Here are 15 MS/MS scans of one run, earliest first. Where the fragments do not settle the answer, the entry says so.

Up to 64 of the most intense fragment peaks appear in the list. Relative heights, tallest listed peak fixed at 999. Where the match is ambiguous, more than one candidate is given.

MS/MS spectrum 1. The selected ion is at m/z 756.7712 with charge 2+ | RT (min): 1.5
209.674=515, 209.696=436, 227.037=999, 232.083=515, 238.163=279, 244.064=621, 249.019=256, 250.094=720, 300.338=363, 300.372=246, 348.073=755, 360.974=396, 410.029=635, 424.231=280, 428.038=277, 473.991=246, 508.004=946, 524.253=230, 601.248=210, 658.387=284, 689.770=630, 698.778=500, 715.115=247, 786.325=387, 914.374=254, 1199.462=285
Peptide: QSSS[+79.9663]EQC[+57.0215]SDGEGR[+6.0201] (confidence 40%) / QSS[+79.9663]SEQC[+57.0215]SDGEGR[+6.0201] (confidence 15%) / QS[+79.9663]SSEQC[+57.0215]SDGEGR[+6.0201] (confidence 5%)
The site of the modification is ambiguous.
What each peak is for the first candidate: 238.163 (y2) | 424.231 (y4) | 786.325 (y7) | 914.374 (y8) | 1199.462 (y11-H3PO4)

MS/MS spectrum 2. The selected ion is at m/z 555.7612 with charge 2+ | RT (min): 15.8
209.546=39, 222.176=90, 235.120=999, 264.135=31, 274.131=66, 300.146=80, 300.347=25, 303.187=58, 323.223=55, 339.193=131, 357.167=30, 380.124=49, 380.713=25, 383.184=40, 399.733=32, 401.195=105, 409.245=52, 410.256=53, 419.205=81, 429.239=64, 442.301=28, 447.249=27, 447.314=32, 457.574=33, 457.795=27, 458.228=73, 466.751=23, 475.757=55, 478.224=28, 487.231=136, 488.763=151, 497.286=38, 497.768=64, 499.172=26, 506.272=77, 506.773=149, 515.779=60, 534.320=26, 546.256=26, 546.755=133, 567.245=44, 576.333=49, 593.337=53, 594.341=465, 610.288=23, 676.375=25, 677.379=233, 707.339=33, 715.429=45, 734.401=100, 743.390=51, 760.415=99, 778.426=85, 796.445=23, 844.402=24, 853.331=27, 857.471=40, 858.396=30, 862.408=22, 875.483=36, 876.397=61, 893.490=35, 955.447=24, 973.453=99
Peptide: HPTT[+79.9663]PSSTAK[+4.0251] (confidence 98%)
Share of listed intensity explained: 61%; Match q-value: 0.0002; Protein: Bromodomain-containing protein 4 (BRD4, O60885); Protein's organism: Homo sapiens
What each peak is: 222.176 (y2) | 323.223 (y3) | 410.256 (y4) | 497.286 (y5) | 594.341 (y6) | 876.397 (y8) | 973.453 (y9) | 487.231 (y9 2+) | 235.120 (b2) | 576.333 (y6-H2O) | 677.379 (y7-H3PO4) | 339.193 (y7-H3PO4 2+) | 778.426 (y8-H3PO4) | 858.396 (y8-H2O) | 875.483 (y9-H3PO4) | 955.447 (y9-H2O) | 478.224 (y9-H2O 2+) | 419.205 (b4-H3PO4) | 499.172 (b4-H2O) | 862.408 (b9-H3PO4) | 506.773 (precursor-H3PO4 2+) | 546.755 (precursor-H2O 2+) | 380.124 (PTT[+79.9663] internal)

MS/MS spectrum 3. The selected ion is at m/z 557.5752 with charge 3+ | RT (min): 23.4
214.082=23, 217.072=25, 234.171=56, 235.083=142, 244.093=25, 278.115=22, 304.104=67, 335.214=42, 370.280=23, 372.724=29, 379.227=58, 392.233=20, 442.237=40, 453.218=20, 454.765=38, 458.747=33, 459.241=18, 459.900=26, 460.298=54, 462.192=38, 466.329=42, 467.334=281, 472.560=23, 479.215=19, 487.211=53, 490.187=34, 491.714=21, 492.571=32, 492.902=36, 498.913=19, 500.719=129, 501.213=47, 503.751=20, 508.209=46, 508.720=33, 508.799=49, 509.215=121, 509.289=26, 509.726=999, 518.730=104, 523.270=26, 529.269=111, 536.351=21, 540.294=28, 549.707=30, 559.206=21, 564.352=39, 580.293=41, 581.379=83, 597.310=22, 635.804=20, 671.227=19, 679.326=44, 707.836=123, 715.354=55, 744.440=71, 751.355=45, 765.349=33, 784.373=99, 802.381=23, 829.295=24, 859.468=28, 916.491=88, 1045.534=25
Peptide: ASGS[+79.9663]ENEGDYNPGR[+6.0201]K[+4.0251] (confidence 99%)
Share of listed intensity explained: 27%; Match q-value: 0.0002; Protein: DNA topoisomerase 2-beta (TOP2B, Q02880); Protein's organism: Homo sapiens
What each peak is: 370.280 (y3) | 467.334 (y4) | 234.171 (y4 2+) | 581.379 (y5) | 744.440 (y6) | 372.724 (y6 2+) | 859.468 (y7) | 916.491 (y8) | 458.747 (y8 2+) | 1045.534 (y9) | 523.270 (y9 2+) | 580.293 (y10 2+) | 564.352 (y5-NH3) | 635.804 (y11-H2O 2+) | 679.326 (y12-H3PO4 2+) | 707.836 (y13-H3PO4 2+) | 751.355 (y14-H3PO4 2+) | 829.295 (b9-H3PO4)

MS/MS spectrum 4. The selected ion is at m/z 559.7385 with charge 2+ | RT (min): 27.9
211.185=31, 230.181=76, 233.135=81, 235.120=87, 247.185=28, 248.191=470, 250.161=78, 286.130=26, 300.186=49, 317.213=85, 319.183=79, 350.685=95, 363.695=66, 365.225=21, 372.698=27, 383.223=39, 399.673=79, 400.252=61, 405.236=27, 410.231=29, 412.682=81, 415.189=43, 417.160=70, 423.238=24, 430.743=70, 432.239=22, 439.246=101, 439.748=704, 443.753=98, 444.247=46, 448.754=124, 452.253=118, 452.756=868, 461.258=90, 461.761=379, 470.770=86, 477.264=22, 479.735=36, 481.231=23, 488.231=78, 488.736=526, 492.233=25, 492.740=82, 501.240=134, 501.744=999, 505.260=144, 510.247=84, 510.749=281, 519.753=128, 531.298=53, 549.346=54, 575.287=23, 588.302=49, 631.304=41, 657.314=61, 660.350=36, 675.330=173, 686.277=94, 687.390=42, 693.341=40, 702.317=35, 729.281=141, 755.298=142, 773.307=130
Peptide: SR[+6.0201]S[+79.9663]WTS[+79.9663]PK[+4.0251] (confidence 95%)
Share of listed intensity explained: 20%; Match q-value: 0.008; Protein: Serine/arginine-rich splicing factor 10 (SRSF10, O75494); Protein's organism: Homo sapiens
What each peak is: 248.191 (y2) | 415.189 (y3) | 702.317 (y5) | 250.161 (b2) | 417.160 (b3) | 230.181 (y2-H2O) | 317.213 (y3-H3PO4) | 233.135 (b2-NH3) | 319.183 (b3-H3PO4) | 505.260 (b4-H3PO4) | 686.277 (b5-H2O) | 773.307 (b6-H3PO4) | 510.749 (precursor-H3PO4 2+)

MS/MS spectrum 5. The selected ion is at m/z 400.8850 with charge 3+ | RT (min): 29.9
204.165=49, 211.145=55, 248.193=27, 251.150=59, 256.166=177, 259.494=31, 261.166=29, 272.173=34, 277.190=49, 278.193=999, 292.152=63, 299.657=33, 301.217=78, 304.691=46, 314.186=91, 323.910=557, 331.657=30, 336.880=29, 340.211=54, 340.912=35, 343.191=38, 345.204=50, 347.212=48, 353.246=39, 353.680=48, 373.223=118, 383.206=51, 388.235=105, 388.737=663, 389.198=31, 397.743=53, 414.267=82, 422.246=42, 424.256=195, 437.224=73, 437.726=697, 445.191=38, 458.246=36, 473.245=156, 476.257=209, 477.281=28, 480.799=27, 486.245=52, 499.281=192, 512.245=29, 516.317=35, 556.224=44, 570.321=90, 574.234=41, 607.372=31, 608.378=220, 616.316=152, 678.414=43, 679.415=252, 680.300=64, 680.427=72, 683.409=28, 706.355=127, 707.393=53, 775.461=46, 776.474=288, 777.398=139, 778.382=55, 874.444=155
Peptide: AALAPAK[+4.0251]ES[+79.9663]PR[+6.0201] (confidence 99%)
Share of listed intensity explained: 64%; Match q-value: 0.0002; Protein: Treacle protein (TCOF1, Q13428); Protein's organism: Homo sapiens
What each peak is: 278.193 (y2) | 445.191 (y3) | 574.234 (y4) | 706.355 (y5) | 353.680 (y5 2+) | 777.398 (y6) | 389.198 (y6 2+) | 874.444 (y7) | 437.726 (y7 2+) | 473.245 (y8 2+) | 256.166 (b3) | 424.256 (b5) | 261.166 (y2-NH3) | 347.212 (y3-H3PO4) | 476.257 (y4-H3PO4) | 556.224 (y4-H2O) | 608.378 (y5-H3PO4) | 304.691 (y5-H3PO4 2+) | 679.415 (y6-H3PO4) | 340.211 (y6-H3PO4 2+) | 776.474 (y7-H3PO4) | 388.737 (y7-H3PO4 2+) | 480.799 (y9-H3PO4 2+) | 516.317 (y10-H3PO4 2+) | 477.281 (b6-H2O) | 204.165 (AK[+4.0251] internal) | 301.217 (PAK[+4.0251] internal)

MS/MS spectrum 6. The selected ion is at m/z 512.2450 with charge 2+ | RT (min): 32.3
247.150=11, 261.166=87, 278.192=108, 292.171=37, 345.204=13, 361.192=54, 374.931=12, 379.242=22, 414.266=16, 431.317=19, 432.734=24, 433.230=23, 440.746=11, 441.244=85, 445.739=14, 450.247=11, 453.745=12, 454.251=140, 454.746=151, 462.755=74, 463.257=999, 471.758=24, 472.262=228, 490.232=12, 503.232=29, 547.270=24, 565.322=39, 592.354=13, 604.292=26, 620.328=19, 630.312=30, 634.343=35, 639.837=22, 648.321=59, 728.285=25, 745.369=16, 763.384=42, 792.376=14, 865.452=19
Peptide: R[+6.0201]ES[+79.9663]WTPR[+6.0201] (confidence 99%)
Share of listed intensity explained: 61%; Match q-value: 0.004; Protein: Zinc finger FYVE domain-containing protein 26 (ZFYVE26, Q68DK2); Protein's organism: Homo sapiens
What each peak is: 278.192 (y2) | 379.242 (y3) | 565.322 (y4) | 292.171 (b2) | 261.166 (y2-NH3) | 634.343 (y5-H3PO4) | 763.384 (y6-H3PO4) | 361.192 (b3-H3PO4) | 547.270 (b4-H3PO4) | 648.321 (b5-H3PO4) | 728.285 (b5-H2O) | 745.369 (b6-H3PO4) | 463.257 (precursor-H3PO4 2+) | 503.232 (precursor-H2O 2+)

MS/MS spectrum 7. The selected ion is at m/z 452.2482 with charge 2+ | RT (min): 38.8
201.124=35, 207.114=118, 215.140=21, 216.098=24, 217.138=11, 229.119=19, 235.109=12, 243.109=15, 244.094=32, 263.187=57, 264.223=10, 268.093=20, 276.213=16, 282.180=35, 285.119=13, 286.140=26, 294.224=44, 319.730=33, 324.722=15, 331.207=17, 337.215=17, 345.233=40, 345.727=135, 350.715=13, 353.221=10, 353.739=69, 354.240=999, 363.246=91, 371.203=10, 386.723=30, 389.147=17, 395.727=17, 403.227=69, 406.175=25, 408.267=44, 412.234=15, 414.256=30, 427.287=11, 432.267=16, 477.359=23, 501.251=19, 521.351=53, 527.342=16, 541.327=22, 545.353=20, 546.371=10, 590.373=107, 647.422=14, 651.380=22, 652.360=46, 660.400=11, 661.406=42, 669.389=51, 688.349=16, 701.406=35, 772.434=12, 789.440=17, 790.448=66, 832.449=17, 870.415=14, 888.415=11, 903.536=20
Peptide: AYQNYIK[+4.0251] (confidence 90%)
Share of listed intensity explained: 10%; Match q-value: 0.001; Protein: Neprilysin (MME, P08473); Protein's organism: Homo sapiens
What each peak is: 264.223 (y2) | 427.287 (y3) | 541.327 (y4) | 669.389 (y5) | 832.449 (y6) | 235.109 (b2) | 652.360 (y5-NH3) | 207.114 (a2)

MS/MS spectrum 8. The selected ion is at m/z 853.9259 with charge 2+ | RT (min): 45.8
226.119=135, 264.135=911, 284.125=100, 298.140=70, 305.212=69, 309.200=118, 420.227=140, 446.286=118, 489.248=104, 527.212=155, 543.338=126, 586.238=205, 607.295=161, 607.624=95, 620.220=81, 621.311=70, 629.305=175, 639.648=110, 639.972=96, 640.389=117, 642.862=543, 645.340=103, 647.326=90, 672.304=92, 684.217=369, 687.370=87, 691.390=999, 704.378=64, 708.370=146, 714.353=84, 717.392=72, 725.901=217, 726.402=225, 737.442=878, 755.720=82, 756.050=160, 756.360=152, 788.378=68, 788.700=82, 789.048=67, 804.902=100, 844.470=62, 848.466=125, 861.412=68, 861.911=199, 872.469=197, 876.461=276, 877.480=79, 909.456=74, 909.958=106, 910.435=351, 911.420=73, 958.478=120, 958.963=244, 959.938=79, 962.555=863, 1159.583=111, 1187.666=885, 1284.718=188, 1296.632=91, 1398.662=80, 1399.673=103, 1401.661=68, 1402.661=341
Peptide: ASS[+79.9663]PPPQPQPPPPPAR[+6.0201] (confidence 95%) / AS[+79.9663]SPPPQPQPPPPPAR[+6.0201] (confidence 5%)
The site of the modification is ambiguous.
Share of listed intensity explained: 44%; Protein: Pleckstrin homology domain-containing family G member 2 (PLEKHG2, Q9H7P9); Protein's organism: Homo sapiens
What each peak is for the first candidate: 446.286 (y4) | 543.338 (y5) | 640.389 (y6) | 737.442 (y7) | 962.555 (y9) | 1187.666 (y11) | 1284.718 (y12) | 642.862 (y12 2+) | 691.390 (y13 2+) | 725.901 (y14-H3PO4 2+) | 226.119 (PQ internal) | 420.227 (PPPQ internal) | 645.340 (PPPQPQ internal) | 726.402 (y14-H3PO4 2+ isotope)

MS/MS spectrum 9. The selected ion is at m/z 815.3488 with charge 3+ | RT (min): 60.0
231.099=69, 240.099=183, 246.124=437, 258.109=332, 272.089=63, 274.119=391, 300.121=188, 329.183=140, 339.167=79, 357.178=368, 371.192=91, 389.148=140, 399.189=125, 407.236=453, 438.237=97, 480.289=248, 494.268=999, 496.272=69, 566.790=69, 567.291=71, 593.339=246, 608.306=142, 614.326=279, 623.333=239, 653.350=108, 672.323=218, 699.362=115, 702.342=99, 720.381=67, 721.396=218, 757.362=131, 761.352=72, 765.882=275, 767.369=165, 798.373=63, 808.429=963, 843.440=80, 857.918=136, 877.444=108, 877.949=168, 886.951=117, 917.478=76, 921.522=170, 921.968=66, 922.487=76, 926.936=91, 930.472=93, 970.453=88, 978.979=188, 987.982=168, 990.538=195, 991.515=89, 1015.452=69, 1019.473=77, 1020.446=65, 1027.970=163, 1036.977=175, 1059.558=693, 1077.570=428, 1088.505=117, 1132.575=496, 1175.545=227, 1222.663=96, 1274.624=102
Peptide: SWDSSS[+79.9663]PVDR[+6.0201]PEPEAAS[+79.9663]PTTR[+6.0201] (confidence 55%) / SWDS[+79.9663]SSPVDR[+6.0201]PEPEAAS[+79.9663]PTTR[+6.0201] (confidence 15%) / SWDSS[+79.9663]SPVDR[+6.0201]PEPEAAS[+79.9663]PTTR[+6.0201] (confidence 10%)
The site of the modification is ambiguous.
What each peak is for the first candidate: 480.289 (y4) | 1015.452 (y9) | 702.342 (y12 2+) | 857.918 (y15 2+) | 274.119 (b2) | 389.148 (b3) | 917.478 (y9-H3PO4) | 653.350 (y12-H3PO4 2+) | 1036.977 (y19-H3PO4 2+) | 246.124 (a2)

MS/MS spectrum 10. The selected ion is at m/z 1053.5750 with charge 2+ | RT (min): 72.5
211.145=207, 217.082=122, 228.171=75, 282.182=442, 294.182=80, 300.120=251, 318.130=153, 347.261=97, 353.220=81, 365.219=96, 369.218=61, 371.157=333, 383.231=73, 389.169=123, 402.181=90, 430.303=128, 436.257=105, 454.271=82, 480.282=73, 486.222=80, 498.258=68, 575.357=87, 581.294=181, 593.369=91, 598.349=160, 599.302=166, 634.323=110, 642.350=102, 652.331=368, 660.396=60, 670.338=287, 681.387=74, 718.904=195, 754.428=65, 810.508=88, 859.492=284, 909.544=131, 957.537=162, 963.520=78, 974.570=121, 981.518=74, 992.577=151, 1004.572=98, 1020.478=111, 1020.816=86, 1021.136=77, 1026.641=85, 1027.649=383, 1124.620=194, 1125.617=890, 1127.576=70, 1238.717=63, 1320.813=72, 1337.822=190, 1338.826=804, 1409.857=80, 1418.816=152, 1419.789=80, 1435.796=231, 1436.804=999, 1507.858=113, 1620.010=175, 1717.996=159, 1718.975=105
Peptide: SETAPLAPTIPAPAEK[+4.0251]T[+79.9663]PVK[+4.0251] (confidence 99%)
Share of listed intensity explained: 77%; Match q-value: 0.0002; Protein: Histone H1.3 (H1-3, P16402); Protein's organism: Homo sapiens
What each peak is: 347.261 (y3) | 660.396 (y5) | 957.537 (y8) | 1125.617 (y10) | 1238.717 (y11) | 1436.804 (y13) | 718.904 (y13 2+) | 1507.858 (y14) | 754.428 (y14 2+) | 1717.996 (y16) | 859.492 (y16 2+) | 217.082 (b2) | 318.130 (b3) | 389.169 (b4) | 486.222 (b5) | 599.302 (b6) | 670.338 (b7) | 981.518 (b10) | 430.303 (y4-H3PO4) | 1027.649 (y10-H3PO4) | 1338.826 (y13-H3PO4) | 1418.816 (y13-H2O) | 1419.789 (y13-NH3) | 1409.857 (y14-H3PO4) | 1620.010 (y16-H3PO4) | 810.508 (y16-H3PO4 2+) | 300.120 (b3-H2O) | 371.157 (b4-H2O) | 581.294 (b6-H2O) | 652.331 (b7-H2O) | 963.520 (b10-H2O) | 642.350 (a7) | 1004.572 (precursor-H3PO4 2+) | 211.145 (PL internal) | 282.182 (APL internal) | 353.220 (APLA internal) | 383.231 (TAPL internal) | 480.282 (PLAPT internal) | 593.369 (PLAPTI internal) | 598.349 (PAPAEK[+4.0251] internal)

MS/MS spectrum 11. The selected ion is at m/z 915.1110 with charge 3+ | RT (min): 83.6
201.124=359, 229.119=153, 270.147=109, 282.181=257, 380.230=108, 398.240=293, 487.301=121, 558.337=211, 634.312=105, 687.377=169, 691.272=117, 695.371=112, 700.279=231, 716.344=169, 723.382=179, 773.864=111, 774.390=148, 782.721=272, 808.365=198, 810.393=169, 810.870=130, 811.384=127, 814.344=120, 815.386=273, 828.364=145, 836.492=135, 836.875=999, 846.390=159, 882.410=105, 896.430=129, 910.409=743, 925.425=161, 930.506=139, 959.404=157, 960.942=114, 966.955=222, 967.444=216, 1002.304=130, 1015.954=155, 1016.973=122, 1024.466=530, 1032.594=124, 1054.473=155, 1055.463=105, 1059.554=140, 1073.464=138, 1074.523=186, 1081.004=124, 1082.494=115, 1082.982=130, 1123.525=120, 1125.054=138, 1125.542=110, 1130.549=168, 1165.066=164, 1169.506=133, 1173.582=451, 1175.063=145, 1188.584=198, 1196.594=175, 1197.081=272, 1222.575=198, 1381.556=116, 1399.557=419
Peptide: VTVPTSGNTIES[+79.9663]PLHENISNSTSFK[+4.0251] (confidence 80%) / VTVPTS[+79.9663]GNTIESPLHENISNSTSFK[+4.0251] (confidence 5%)
The site of the modification is ambiguous.
Protein: Angiogenic factor with G patch and FHA domains 1 (AGGF1, Q8N302); Protein's organism: Homo sapiens
What each peak is for the first candidate: 774.390 (y7) | 1130.549 (y10) | 634.312 (y11 2+) | 1123.525 (y20 2+) | 1222.575 (y22 2+) | 815.386 (y22 3+) | 201.124 (b2) | 1074.523 (y20-H3PO4 2+) | 1125.054 (y21-H3PO4 2+) | 1173.582 (y22-H3PO4 2+) | 282.181 (b3-H2O)

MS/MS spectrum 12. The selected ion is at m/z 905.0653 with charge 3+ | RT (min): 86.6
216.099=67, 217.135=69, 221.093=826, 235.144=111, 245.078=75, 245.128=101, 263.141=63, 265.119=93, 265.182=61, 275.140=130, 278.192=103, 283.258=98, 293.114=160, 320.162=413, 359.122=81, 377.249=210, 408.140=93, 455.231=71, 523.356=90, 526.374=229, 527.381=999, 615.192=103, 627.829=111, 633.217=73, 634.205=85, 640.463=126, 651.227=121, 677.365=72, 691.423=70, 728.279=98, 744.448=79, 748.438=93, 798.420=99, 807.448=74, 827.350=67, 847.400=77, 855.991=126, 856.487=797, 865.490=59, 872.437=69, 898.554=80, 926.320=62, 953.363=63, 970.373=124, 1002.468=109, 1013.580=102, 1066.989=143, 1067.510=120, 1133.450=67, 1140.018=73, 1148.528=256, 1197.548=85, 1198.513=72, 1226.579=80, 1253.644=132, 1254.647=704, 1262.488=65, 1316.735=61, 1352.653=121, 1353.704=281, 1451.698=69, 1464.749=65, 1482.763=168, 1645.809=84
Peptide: DEETNEDSGRDLKPHEDQQDIN[+0.9840]K (confidence 25%) / DEETNEDSGRDLKPHEDQQ[+0.9840]DINK (confidence 5%) / DEETNEDSGRDLKPHEDQ[+0.9840]QDINK (confidence 5%)
What each peak is for the first candidate: 1352.653 (y11) | 245.078 (b2) | 1133.450 (b10)

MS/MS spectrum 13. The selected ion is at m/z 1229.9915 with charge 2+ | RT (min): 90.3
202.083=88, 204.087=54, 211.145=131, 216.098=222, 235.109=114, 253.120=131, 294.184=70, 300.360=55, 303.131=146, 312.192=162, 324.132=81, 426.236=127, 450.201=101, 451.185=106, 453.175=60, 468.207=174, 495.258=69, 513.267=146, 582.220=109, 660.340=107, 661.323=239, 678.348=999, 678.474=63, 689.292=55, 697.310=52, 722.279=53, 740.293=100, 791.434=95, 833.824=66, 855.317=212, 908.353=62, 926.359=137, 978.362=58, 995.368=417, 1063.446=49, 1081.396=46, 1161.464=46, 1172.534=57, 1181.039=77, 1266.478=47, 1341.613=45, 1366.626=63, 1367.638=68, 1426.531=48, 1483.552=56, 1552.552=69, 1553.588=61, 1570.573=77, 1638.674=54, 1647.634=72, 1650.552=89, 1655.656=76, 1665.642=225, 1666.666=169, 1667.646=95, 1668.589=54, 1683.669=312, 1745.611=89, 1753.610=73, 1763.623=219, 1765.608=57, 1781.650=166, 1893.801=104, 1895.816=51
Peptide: GHEEEGTDAS[+79.9663]PSSC[+57.0215]GSLPITNSF (confidence 90%)
Share of listed intensity explained: 74%; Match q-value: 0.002; Protein: Caspase recruitment domain-containing protein 11 (CARD11, Q9BXL7); Protein's organism: Homo sapiens; Cleavage: one end was not made by the enzyme
What each peak is: 253.120 (y2) | 468.207 (y4) | 678.348 (y6) | 791.434 (y7) | 1366.626 (y13) | 324.132 (b3) | 453.175 (b4) | 582.220 (b5) | 740.293 (b7) | 855.317 (b8) | 926.359 (b9) | 1781.650 (b17) | 235.109 (y2-H2O) | 450.201 (y4-H2O) | 451.185 (y4-NH3) | 660.340 (y6-H2O) | 661.323 (y6-NH3) | 722.279 (b7-H2O) | 908.353 (b9-H2O) | 995.368 (b10-H3PO4) | 1266.478 (b13-H3PO4) | 1426.531 (b14-H3PO4) | 1483.552 (b15-H3PO4) | 1570.573 (b16-H3PO4) | 1650.552 (b16-H2O) | 1683.669 (b17-H3PO4) | 1763.623 (b17-H2O) | 1893.801 (b19-H3PO4) | 202.083 (NS internal) | 211.145 (LP internal) | 216.098 (TN internal) | 294.184 (PIT-H2O internal) | 303.131 (TNS internal) | 312.192 (PIT internal) | 426.236 (PITN internal) | 513.267 (PITNS internal) | 1367.638 (y13 isotope)

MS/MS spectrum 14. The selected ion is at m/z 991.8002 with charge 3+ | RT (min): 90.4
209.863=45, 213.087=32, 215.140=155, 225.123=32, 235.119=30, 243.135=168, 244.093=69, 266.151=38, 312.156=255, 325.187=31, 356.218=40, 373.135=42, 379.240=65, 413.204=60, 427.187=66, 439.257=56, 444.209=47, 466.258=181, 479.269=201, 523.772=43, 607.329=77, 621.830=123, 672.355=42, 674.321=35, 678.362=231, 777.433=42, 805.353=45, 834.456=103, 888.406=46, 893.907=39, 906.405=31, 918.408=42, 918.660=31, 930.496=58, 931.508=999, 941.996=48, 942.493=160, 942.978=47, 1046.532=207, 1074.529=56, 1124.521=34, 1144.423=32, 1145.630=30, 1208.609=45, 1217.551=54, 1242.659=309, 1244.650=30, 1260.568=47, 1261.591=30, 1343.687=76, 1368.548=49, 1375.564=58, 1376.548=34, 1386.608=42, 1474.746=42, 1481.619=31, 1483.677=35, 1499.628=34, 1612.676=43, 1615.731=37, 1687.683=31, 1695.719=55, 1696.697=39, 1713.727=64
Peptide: ELLTSDS[+79.9663]PPHNDIMTPVDPGVAQPNSR[+6.0201] (confidence 80%) / ELLTS[+79.9663]DSPPHNDIMTPVDPGVAQPNSR[+6.0201] (confidence 10%) / ELLT[+79.9663]SDSPPHNDIMTPVDPGVAQPNSR[+6.0201] (confidence 5%)
The site of the modification is ambiguous.
Protein: Forkhead box protein O1 (FOXO1, Q12778); Protein's organism: Homo sapiens
What each peak is for the first candidate: 479.269 (y4) | 607.329 (y5) | 678.362 (y6) | 777.433 (y7) | 834.456 (y8) | 931.508 (y9) | 466.258 (y9 2+) | 1046.532 (y10) | 523.772 (y10 2+) | 1242.659 (y12) | 621.830 (y12 2+) | 672.355 (y13 2+) | 1474.746 (y14) | 1074.529 (y20 2+) | 243.135 (b2) | 356.218 (b3) | 1499.628 (b13) | 225.123 (b2-H2O) | 439.257 (b4-H2O) | 1368.548 (b12-H2O) | 1481.619 (b13-H2O) | 1612.676 (b14-H2O) | 1713.727 (b15-H2O) | 215.140 (a2) | 213.087 (DP internal) | 235.119 (PH internal) | 312.156 (PVD internal) | 325.187 (PGVA internal) | 413.204 (TPVD internal)

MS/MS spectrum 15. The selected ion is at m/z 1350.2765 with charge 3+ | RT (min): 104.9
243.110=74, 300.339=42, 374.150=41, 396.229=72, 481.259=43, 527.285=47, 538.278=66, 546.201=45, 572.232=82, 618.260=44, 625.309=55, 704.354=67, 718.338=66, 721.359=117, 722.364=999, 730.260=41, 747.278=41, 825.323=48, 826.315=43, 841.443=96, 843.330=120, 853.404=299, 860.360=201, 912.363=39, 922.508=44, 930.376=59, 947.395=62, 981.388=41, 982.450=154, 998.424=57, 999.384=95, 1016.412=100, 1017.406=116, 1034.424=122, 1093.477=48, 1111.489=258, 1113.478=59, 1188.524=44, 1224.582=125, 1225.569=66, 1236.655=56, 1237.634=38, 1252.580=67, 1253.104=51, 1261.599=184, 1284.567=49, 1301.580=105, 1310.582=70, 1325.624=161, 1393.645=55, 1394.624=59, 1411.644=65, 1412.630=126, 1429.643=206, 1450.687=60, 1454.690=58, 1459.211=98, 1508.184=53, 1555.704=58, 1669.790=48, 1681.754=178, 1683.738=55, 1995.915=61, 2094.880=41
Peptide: NQMGDSNISSPGLQPSTQLSNLGS[+79.9663]TETLEEMPSGSQDK[+4.0251] (confidence 75%) / NQMGDSNISSPGLQPSTQLS[+79.9663]NLGSTETLEEMPSGSQDK[+4.0251] (confidence 10%) / NQMGDSNISSPGLQPSTQLSNLGST[+79.9663]ETLEEMPSGSQDK[+4.0251] (confidence 5%)
The site of the modification is ambiguous.
Protein: mRNA-decapping enzyme 1A (DCP1A, Q9NPI6); Protein's organism: Homo sapiens
What each peak is for the first candidate: 481.259 (y4) | 538.278 (y5) | 625.309 (y6) | 722.364 (y7) | 853.404 (y8) | 982.450 (y9) | 1111.489 (y10) | 1224.582 (y11) | 1325.624 (y12) | 1555.704 (y14) | 1310.582 (y24 2+) | 1508.184 (y28 2+) | 243.110 (b2) | 374.150 (b3) | 546.201 (b5) | 747.278 (b7) | 860.360 (b8) | 947.395 (b9) | 1034.424 (b10) | 1301.580 (b13) | 1429.643 (b14) | 704.354 (y7-H2O) | 1093.477 (y10-H2O) | 1681.754 (y16-H3PO4) | 1995.915 (y19-H3PO4) | 1261.599 (y24-H3PO4 2+) | 1450.687 (y27-H2O 2+) | 1459.211 (y28-H3PO4 2+) | 730.260 (b7-NH3) | 843.330 (b8-NH3) | 930.376 (b9-NH3) | 1016.412 (b10-H2O) | 1017.406 (b10-NH3) | 1113.478 (b11-H2O) | 1284.567 (b13-NH3) | 1411.644 (b14-H2O) | 1412.630 (b14-NH3) | 527.285 (PSTQL internal) | 572.232 (PSGSQD internal)

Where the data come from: The sample comes from Homo sapiens. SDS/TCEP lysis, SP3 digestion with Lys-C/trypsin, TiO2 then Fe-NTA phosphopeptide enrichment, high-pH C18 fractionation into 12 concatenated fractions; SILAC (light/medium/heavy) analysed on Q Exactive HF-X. Recorded for this sample: strain: Jurkat (CD22BBz CAR clone) co-incubated with NALM6; material: cells; time: 15 min co-incubation; extract: phosphopeptides (TiO2 and Fe-NTA enrichment); fraction: high pH fraction 11. The digestion used trypsin. Data were collected with HCD fragmentation on Q Exactive HF-X.